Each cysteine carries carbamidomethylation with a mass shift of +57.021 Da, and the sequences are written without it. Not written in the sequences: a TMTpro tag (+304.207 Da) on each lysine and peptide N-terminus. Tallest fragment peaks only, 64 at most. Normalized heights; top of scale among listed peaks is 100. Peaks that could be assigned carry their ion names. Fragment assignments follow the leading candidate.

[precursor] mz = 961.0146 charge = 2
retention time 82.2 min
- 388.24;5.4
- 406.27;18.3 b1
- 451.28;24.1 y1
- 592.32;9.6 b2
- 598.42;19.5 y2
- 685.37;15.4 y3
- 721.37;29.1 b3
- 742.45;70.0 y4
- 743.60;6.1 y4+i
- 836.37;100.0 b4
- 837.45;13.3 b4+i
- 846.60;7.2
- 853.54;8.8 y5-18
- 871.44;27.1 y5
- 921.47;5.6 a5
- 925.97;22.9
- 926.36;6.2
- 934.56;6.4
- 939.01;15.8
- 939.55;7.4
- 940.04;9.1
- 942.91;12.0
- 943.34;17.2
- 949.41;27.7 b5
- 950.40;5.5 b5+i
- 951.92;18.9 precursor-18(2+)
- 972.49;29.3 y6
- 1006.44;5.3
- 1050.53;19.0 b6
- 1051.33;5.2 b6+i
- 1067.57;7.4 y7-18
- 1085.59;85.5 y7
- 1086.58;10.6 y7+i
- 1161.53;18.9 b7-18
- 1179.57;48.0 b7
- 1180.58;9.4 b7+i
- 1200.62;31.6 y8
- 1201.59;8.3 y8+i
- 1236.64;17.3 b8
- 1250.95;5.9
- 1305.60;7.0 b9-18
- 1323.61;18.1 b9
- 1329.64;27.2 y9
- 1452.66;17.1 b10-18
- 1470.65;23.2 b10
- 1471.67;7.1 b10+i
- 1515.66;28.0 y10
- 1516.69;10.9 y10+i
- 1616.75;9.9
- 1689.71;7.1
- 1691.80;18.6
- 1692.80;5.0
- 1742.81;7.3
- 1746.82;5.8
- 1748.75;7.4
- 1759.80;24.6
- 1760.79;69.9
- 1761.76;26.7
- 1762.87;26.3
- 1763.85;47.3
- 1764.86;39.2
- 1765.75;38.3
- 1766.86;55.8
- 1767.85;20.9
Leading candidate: TWEDLTEGSFK (99%)
Modifications: only the fixed ones
Molecular formula: C75[13C]14H135N15[15N]4O27
Mass error: +1.1 ppm
Explained intensity: 61%
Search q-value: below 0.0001
Organism: Streptomyces formicae
Neutral mass: 1920.015 Da

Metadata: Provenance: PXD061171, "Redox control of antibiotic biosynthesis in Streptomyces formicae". Sample organism: Streptomyces formicae. Conditions of this sample: material: whole-cell biomass; medium: SFM agar; time: 5 days growth. Proteins were proteolysed with trypsin. Mass spectrometer Orbitrap Eclipse, fragmentation CID. Fragments were measured at unit resolution, so match them within 0.5 m/z.